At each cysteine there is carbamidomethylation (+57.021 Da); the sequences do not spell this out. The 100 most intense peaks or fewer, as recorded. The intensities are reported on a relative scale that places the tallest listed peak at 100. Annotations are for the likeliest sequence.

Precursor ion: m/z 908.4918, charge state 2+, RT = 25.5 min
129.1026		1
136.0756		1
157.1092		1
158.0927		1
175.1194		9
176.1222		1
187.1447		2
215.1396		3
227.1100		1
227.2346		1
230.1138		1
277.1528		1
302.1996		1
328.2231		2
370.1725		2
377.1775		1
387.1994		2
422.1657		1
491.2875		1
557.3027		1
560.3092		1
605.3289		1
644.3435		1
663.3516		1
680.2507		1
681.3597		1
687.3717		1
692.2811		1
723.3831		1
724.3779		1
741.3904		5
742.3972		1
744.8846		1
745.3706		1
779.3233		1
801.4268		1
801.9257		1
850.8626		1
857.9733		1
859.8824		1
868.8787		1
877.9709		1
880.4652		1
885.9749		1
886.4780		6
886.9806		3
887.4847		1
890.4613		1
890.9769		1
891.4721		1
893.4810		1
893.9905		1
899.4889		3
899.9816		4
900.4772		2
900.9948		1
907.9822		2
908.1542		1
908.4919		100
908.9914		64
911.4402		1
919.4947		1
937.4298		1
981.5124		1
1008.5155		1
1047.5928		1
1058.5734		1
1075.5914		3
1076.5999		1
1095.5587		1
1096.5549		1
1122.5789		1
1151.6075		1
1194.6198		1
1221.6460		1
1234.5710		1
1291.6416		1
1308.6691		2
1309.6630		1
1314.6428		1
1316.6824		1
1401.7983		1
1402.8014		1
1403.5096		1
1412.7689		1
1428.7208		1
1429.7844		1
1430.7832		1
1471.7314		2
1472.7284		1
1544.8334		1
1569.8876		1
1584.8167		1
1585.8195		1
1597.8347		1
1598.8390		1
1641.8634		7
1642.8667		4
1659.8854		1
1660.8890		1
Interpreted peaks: 175.1194 -> y1 | 387.1994 -> y3 | 557.3027 -> y5 | 644.3435 -> y6 | 741.3904 -> y7 | 919.4947 -> b8 | 1075.5914 -> b9 | 1316.6824 -> b12 | 1429.7844 -> b13 | 1641.8634 -> b15 | 157.1092 -> y1-H2O | 158.0927 -> y1-NH3 | 370.1725 -> y3-NH3 | 723.3831 -> y7-H2O | 724.3779 -> y7-NH3 | 880.4652 -> y8-NH3 | 605.3289 -> y11-NH3++ | 1058.5734 -> b9-NH3 | 1412.7689 -> b13-NH3 | 1047.5928 -> a9 | 899.4889 -> prec-H2O++ | 899.9816 -> prec-NH3++ | 908.4919 -> prec++ | 277.1528 -> int IY | 136.0756 -> imm Y | 176.1222 -> y1 isotope | 742.3972 -> y7 isotope | 900.4772 -> prec-NH3++ isotope | 908.9914 -> prec++ isotope | 1076.5999 -> b9 isotope | 1430.7832 -> b13 isotope | 1642.8667 -> b15 isotope
Top hit: [Delta:H(2)C(2)]-TVIYSSNKRPSGIPDR
Probability correct: 0.85
Not ruled out: other 0.15
Calculated mass: 1814.9639 Da | Error: +2.8 ppm | Bond coverage: 7 of 15 | Observed mass: 1814.969 Da | Order not shown by the fragments: T1-K8, P14-D15

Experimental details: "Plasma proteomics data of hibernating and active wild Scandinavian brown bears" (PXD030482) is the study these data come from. Biological source: Ursus arctos arctos. EDTA plasma denatured with deoxycholate, reduced, alkylated, 50K MWCO filtration, permeate trypsin digested, StageTip desalted; nanoLC (C18, 60 min gradient) Q Exactive HF, data-dependent top-20 HCD, positive mode. Recorded for this sample: material: blood plasma (EDTA); extract: 50K MWCO filter permeate. Protein cleavage by trypsin. Spectra from Q Exactive HF, fragmentation method HCD.